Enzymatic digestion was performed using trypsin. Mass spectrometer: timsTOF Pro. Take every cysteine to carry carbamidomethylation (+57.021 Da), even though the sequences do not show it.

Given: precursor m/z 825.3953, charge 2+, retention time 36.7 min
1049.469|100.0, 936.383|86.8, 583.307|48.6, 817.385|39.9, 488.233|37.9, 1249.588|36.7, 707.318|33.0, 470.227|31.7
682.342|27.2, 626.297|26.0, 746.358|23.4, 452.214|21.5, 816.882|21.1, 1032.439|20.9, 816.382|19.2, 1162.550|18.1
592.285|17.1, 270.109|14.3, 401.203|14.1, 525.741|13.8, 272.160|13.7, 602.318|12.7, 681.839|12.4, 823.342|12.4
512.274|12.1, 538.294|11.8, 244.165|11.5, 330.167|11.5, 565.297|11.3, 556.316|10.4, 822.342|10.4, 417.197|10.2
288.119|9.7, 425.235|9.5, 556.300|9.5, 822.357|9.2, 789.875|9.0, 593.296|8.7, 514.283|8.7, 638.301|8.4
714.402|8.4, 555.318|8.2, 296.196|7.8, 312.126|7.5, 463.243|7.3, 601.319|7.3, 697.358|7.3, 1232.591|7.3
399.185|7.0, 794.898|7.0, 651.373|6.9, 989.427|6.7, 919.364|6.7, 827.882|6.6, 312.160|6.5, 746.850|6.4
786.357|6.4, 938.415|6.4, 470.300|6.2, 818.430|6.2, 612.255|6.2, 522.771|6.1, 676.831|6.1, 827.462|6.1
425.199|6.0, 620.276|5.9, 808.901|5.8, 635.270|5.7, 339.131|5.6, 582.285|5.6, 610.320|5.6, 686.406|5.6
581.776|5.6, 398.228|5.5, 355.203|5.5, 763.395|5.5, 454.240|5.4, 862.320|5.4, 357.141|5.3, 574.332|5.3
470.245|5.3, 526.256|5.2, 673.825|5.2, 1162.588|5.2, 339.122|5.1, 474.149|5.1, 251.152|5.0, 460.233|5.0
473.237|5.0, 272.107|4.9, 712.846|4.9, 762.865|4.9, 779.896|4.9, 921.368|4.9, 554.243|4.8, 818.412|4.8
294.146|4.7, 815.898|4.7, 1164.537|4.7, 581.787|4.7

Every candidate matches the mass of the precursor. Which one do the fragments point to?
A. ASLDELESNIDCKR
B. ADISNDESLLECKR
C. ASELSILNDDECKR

Candidate C: ASELSILNDDECKR. b and y ions matched: 4 for A, 3 for B and 17 for C.

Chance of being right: 0.99
Fragment assignments:
ion	m/z
y8	1049.469
y7	936.383
b6-18	583.307
p-17^2+ iso1	817.385
b5	488.233
y10	1249.588
y5	707.318
b5-18	470.227
y12^2+	746.358
p-17^2+	816.882
y8-17	1032.439
p-18^2+	816.382
y9	1162.550
y4	592.285
b3-18	270.109
b4	401.203
y11^2+	681.839
internal SEL	330.167
y6	822.342
internal SELS	417.197
b3	288.119
y13^2+	789.875
b7	714.402
y3	463.243
b6	601.319
y7-17	919.364
a7	686.406
y9^2+	581.776
internal NDDE	474.149